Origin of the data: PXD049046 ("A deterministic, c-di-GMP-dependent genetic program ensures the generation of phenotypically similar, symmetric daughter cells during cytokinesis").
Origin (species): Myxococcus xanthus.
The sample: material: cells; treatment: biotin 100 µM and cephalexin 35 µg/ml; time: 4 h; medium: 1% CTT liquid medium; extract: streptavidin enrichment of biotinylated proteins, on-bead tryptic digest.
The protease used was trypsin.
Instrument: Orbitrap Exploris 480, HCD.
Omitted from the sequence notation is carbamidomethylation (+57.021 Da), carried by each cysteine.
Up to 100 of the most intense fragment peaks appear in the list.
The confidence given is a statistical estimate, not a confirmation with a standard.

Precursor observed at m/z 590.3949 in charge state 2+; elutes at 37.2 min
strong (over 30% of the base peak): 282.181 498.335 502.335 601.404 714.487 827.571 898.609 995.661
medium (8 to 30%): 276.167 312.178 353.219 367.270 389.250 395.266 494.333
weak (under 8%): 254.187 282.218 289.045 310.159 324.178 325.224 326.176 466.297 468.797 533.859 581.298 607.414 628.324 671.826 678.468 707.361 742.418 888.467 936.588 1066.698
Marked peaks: 254.187 a3 | 276.167 y2 | 282.181 b3 | 325.224 a4 | 353.219 b4 | 389.250 y3 | 395.266 internal-PAII | 466.297 b5 | 494.333 internal-PAIIV | 498.335 y9^2 | 502.335 y4 | 533.859 y10^2 | 601.404 y5 | 607.414 internal-PAIIVL | 714.487 y6 | 827.571 y7 | 898.609 y8 | 995.661 y9 | 1066.698 y10
Peptide matches:
1. LAPAIIVLITR - 50%
2. IAPAIIVLITR - 50%
The I/L forms fit the peaks equally well.